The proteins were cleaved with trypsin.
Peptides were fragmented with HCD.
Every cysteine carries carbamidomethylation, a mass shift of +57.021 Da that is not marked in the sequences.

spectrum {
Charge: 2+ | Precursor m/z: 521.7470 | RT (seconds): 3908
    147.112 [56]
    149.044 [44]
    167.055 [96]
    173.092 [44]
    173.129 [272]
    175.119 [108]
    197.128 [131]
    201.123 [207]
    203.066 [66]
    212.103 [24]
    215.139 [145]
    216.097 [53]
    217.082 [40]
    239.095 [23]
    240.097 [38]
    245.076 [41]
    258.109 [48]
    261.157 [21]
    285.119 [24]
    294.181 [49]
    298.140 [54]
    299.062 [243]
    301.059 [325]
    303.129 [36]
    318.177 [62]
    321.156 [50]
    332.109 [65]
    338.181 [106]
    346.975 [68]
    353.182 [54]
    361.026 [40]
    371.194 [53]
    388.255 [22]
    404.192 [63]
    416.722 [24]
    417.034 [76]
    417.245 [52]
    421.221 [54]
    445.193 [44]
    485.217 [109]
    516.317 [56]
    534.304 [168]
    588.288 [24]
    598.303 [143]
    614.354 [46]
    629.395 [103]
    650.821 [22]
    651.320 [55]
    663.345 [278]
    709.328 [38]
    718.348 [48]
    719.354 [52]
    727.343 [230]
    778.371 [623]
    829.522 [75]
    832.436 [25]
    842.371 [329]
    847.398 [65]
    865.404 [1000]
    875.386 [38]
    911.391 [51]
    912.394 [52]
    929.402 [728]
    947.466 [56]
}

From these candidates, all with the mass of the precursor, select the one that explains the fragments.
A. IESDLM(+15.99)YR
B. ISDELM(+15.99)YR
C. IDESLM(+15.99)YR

(B)
In terms of matched b and y ions, the counts are 6 for A, 9 for B and 6 for C.

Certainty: almost certain, 99%
Fragment annotation: 173.129 a2; 175.119 y1; 201.123 b2; 298.140 b3-H2O; 321.156 y2-NH3; 332.109 SDE internal; 338.181 y2; 421.221 y3-CH4SO; 445.193 b4; 485.217 y3; 534.304 y4-CH4SO; 598.303 y4; 663.345 y5-CH4SO; 709.328 y5-H2O; 727.343 y5; 778.371 y6-CH4SO; 842.371 y6; 865.404 y7-CH4SO; 911.391 y7-H2O; 912.394 y7-H2O+i; 929.402 y7